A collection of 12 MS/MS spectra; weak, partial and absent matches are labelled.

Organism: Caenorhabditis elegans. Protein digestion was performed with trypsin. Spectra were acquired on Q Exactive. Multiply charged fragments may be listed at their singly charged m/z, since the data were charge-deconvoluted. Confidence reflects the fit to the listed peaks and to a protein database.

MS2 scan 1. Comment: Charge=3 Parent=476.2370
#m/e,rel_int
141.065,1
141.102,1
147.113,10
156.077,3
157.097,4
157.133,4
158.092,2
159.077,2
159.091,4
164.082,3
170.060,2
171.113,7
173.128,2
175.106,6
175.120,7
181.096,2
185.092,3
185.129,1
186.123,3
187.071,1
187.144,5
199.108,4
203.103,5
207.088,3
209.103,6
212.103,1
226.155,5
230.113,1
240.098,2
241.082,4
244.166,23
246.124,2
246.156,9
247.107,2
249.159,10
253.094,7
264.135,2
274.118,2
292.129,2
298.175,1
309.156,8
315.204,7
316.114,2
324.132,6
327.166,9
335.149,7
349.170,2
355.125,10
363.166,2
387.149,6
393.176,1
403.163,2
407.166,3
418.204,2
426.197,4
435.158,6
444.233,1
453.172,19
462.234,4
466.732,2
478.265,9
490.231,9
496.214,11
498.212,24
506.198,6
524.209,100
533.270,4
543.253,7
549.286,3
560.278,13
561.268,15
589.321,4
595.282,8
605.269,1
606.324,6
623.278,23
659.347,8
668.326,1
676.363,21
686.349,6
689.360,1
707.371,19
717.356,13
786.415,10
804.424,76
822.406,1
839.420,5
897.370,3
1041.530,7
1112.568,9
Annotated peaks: y1 +K at 147.113, y2 +P at 244.166, y3 +A at 315.204, y4 +Y at 478.265, y5 +Q at 606.324, y6 +T at 707.371, y7 +P at 804.424, b2 +HN[Deamidated] at 253.094, b3 +A at 324.132, b4 +E at 453.172, b5 +A at 524.209, b6 +V at 623.278, y2-H2O at 226.155, y3-NH3 at 298.175, y6-H2O at 689.360, y7-H2O at 786.415, b4-H2O at 435.158, b5-H2O at 506.198, b6-H2O at 605.269, a5 at 496.214, a6 at 595.282, int. N[Deamidated]A-CO at 159.077, int. AV at 171.113, int. PT-H2O at 181.096, int. N[Deamidated]A at 187.071, int. PT at 199.108, int. TQ-H2O at 212.103, int. TQ at 230.113, int. QY-CO at 264.135, int. QY at 292.129, int. PTQ-H2O at 309.156, int. N[Deamidated]AE at 316.114, int. PTQ at 327.166, int. QYA at 363.166, int. N[Deamidated]AEA at 387.149, int. TQY at 393.176, int. PTQY at 490.231, int. PTQYA at 561.268
Candidate sequences:
- HN[Deamidated]AEAVPTQYAPK - 0.98
Formula: C63H95N17O21
Calculated mass: 1425.6888 Da
Cleavages seen: 11 of 12

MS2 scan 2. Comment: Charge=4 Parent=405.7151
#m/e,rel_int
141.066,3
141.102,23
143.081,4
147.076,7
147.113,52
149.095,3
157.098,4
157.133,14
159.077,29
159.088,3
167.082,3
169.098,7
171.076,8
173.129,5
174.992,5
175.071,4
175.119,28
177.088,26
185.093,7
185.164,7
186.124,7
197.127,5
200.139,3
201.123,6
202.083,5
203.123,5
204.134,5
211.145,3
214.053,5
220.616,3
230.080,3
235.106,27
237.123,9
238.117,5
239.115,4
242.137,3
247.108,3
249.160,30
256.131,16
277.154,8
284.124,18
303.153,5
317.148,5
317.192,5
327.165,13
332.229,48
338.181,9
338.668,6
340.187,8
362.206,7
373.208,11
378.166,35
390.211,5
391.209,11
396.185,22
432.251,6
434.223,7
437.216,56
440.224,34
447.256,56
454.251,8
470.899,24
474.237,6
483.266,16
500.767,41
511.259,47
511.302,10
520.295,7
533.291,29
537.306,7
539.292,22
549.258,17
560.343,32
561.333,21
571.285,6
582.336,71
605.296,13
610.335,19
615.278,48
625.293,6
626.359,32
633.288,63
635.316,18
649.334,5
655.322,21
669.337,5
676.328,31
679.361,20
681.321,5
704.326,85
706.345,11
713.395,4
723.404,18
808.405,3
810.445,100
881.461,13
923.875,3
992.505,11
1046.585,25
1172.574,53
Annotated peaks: y1 +K at 147.113, y2 +K[Carbamidomethyl] at 332.229, y3 +D at 447.256, y4 +I at 560.343, y5 +Y at 723.404, y5(2+) at 362.206, y7 +GT at 881.461, b2 +AP at 169.098, b4 +RD at 440.224, b4(2+) at 220.616, b5 +A at 511.259, b5(2+) at 256.131, b6 +V at 610.335, y8-H2O at 992.505, a2 at 141.102, a5 at 483.266, a6 at 582.336, int. PRDAV at 539.292
Candidate sequences:
- APRDAVEGTYIDK[Carbamidomethyl]K - 0.60
- APRDAVEGTYIDKK[Carbamidomethyl] - 0.15
Too few site-determining ions to place the modification firmly.

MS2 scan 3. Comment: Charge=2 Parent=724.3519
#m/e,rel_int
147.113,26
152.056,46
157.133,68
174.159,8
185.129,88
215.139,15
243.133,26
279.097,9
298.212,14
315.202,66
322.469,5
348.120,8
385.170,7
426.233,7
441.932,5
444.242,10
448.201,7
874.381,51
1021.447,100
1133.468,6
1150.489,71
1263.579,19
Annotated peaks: y1 +K at 147.113, y3 +PA at 315.202, y4 +E at 444.242, y8 at 874.381, y9 +F at 1021.447, y10 +E at 1150.489, y11 +L at 1263.579, b2 +AL at 185.129, b3 +L at 298.212, y4-H2O at 426.233, y10-NH3 at 1133.468, a2 at 157.133, int. LE-CO at 215.139, int. LE at 243.133
Candidate sequences:
- ALLEFGT[Formyl]DEEPAK - 0.85
Formula: C64H98N14O24
Calculated mass: 1446.6878 Da
Cleavages seen: 7 of 12

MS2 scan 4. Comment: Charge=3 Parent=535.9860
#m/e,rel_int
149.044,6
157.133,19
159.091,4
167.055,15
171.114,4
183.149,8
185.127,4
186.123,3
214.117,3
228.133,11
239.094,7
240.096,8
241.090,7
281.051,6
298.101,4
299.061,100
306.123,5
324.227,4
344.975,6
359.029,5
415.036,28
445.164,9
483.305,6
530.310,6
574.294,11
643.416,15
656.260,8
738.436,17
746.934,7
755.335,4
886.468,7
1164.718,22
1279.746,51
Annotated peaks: no assignments
Candidate sequences: unassigned

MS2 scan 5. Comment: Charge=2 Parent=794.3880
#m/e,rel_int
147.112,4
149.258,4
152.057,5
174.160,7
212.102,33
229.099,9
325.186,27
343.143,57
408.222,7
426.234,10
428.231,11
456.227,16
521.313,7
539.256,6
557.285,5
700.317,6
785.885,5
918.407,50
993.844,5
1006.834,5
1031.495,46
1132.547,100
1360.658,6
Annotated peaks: y1 +K at 147.112, y9 at 918.407, y10 +L at 1031.495, y11 +T at 1132.547, b2 +MP at 229.099, b3 +N at 343.143, b4 +I at 456.227, y7-H2O at 700.317, b5-H2O at 539.256, a4 at 428.231, int. PN at 212.102, int. PNI at 325.186, int. PNIT at 426.234
Candidate sequences:
- MPNITLAES[Formyl]PSGTNK - 0.15
- MPNITLAESPS[Formyl]GTNK - 0.15
- MPNITLAESPSGT[Formyl]NK - 0.05
Too few site-determining ions to place the modification firmly.

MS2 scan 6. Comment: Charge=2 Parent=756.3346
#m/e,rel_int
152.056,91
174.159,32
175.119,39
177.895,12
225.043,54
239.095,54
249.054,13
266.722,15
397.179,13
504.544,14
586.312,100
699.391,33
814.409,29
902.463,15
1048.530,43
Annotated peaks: y1 +R at 175.119, y4 +PQW at 586.312, y5 +L at 699.391, y6 +D at 814.409, y8 +FS at 1048.530
Candidate sequences:
- C[Carbamidomethyl]SSQ[Deamidated]FSDLPQWR - 0.80
- C[Carbamidomethyl]SSQFSDLPQWR at M+1 - 0.05
Deamidation and a 13C precursor both add about 1 Da.

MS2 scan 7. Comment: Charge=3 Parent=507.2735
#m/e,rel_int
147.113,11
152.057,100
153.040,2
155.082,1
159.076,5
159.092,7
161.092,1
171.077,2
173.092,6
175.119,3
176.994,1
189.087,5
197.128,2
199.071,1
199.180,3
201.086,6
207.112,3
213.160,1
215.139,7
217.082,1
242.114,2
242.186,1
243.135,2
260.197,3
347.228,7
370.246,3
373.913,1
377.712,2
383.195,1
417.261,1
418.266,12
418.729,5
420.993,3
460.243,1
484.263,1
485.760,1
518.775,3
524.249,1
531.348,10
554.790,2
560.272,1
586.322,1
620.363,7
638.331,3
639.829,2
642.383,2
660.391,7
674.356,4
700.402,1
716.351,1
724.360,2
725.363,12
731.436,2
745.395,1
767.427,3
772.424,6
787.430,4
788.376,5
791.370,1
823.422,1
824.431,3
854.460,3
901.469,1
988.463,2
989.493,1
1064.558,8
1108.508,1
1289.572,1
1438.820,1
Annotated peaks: y1 +K at 147.113, y2 +L at 260.197, y3 +S at 347.228, y4 +A at 418.266, y5 +L at 531.348, y6 +E at 660.391, y7 +A at 731.436, b2 +KI at 242.186, b3 +Q at 370.246, b5 +SE at 586.322, b7 +SD at 788.376, b9 +AE at 988.463, y6-H2O at 642.383
Candidate sequences:
- KIQSESDAELASLK at M+1 - 0.99
Formula: C64H111N17O25
Calculated mass: 1517.7937 Da
Cleavages seen: 10 of 13

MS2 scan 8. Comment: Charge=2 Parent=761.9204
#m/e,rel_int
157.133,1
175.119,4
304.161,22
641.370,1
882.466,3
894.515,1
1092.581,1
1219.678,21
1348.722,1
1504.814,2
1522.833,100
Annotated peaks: y1 +R at 175.119, y2 +E at 304.161, y8 at 882.466, b7 at 641.370, b10 +PGV at 894.515, b13 +PLD at 1219.678, b14 +E at 1348.722, y10-NH3 at 1092.581, p at 1522.833
Candidate sequences:
- ATAAVARPGVPLDER - 0.90
Formula: C65H111N21O21
Calculated mass: 1521.8263 Da
Cleavages seen: 4 of 14

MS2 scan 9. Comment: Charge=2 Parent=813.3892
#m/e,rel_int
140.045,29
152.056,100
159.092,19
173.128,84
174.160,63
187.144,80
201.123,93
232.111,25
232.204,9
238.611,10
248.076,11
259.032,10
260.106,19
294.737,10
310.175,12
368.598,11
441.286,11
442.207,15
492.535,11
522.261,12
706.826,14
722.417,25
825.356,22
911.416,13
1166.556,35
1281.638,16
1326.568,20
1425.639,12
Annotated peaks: y2 +KY at 310.175, y4 +PD at 522.261, y7 +STS[Formyl] at 825.356, y10 +VEL at 1166.556, y11 +C[Carbamidomethyl] at 1326.568, y12 +V at 1425.639, b2 +TV at 201.123, b4-H2O at 442.207, a2 at 173.128
Candidate sequences:
- TVVC[Carbamidomethyl]VELSTS[Formyl]PDKY - 0.15
- TVVC[Carbamidomethyl]VELS[Formyl]TSPDKY - 0.15
- TVVC[Carbamidomethyl]VELST[Formyl]SPDKY - 0.10
Too few site-determining ions to place the modification firmly.

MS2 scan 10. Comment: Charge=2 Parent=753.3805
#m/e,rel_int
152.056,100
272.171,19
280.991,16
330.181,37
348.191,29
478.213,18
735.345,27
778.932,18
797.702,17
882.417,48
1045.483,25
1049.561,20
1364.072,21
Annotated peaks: y4 at 478.213, y7 +VTG at 735.345, y8 +F at 882.417, y9 +Y at 1045.483, b3 +LSF at 348.191, b3-H2O at 330.181
Candidate sequences:
- LSFLYFVTGN[Deamidated]TDK - 0.85
Formula: C71H104N14O22
Calculated mass: 1504.7450 Da
Cleavages seen: 5 of 12

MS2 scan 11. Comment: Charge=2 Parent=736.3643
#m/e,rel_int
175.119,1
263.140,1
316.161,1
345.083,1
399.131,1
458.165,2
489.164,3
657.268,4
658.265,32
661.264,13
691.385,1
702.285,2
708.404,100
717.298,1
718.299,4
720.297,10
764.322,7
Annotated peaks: y1 +R at 175.119
Candidate sequences:
- ITKEQYESGYPR at M+1 - 0.40

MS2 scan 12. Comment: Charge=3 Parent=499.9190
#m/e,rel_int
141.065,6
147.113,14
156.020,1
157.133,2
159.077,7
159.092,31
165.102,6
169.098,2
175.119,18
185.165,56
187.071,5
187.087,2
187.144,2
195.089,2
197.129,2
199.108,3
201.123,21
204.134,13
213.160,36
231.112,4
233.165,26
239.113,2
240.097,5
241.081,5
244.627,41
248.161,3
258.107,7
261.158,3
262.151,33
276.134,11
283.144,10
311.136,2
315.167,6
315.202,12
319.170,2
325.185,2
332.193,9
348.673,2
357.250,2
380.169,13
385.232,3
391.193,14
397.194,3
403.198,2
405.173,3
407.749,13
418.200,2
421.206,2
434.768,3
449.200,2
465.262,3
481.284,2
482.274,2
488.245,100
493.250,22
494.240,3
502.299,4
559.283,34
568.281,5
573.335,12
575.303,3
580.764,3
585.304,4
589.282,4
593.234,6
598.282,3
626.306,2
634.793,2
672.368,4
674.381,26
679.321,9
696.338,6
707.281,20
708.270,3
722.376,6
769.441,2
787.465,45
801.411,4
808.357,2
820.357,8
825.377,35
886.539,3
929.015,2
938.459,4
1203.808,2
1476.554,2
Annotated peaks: y1 +R at 175.119, y2 +S at 262.151, y3 +E at 391.193, y4 +P at 488.245, y4(2+) at 244.627, y5 +A at 559.283, y6 +L at 672.368, y7 +E at 801.411, b3 +KYE at 421.206, b4 +F at 568.281, b5 +Q at 696.338, b5(2+) at 348.673, b6 +E at 825.377, b7 +L at 938.459, b3-H2O at 403.198, b6-NH3 at 808.357
Candidate sequences:
- KYEFQELAPESR at M+1 - 0.99
Formula: C67H101N17O22
Calculated mass: 1495.7307 Da
Cleavages seen: 9 of 11